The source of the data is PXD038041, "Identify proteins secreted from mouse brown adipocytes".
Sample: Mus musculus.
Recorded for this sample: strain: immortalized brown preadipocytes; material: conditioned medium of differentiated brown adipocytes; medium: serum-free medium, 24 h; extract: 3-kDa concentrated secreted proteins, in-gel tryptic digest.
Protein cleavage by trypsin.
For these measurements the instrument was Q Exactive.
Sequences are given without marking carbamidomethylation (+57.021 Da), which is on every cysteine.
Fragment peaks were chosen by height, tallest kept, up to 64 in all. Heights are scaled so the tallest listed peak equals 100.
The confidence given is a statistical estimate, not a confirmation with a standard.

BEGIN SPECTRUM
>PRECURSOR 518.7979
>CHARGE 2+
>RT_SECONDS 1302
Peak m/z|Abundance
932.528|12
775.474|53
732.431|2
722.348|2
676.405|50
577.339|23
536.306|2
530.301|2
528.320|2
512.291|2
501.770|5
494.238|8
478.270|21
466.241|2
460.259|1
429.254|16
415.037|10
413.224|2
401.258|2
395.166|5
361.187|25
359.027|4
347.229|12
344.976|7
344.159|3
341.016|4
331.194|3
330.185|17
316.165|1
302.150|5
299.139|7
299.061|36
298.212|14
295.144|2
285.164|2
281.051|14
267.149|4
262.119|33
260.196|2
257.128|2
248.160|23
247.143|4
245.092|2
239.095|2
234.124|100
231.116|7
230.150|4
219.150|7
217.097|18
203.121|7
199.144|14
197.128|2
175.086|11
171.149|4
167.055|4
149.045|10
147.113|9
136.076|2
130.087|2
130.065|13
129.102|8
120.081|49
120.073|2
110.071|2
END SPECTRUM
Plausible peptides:
1) NFVVVMVTK (confidence 99%)
Modified residues: none | Chemical formula: C48H81N11O12S | Monoisotopic mass: 1035.5787 Da | Bond coverage: 7 of 8 | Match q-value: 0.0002 | Neutral mass: 1035.581 Da | Order not shown by the fragments: N1-F2
Fragment ions: 234.12 -> a2; 775.47 -> y7; 676.41 -> y6; 120.08 -> immonium F; 262.12 -> b2; 361.19 -> b3; 248.16 -> y2; 577.34 -> y5; 478.27 -> y4; 330.19 -> internal VVM; 429.25 -> internal VVVM; 199.14 -> internal VV; 298.21 -> internal VVV; 347.23 -> y3; 147.11 -> y1; 129.10 -> y1-H2O; 219.15 -> internal FV-CO; 231.12 -> internal VM; 203.12 -> internal VM-CO; 247.14 -> internal FV; 230.15 -> y2-H2O; 171.15 -> internal VV-CO; 344.16 -> b3-NH3; 130.09 -> y1-NH3; 245.09 -> b2-NH3; 460.26 -> b4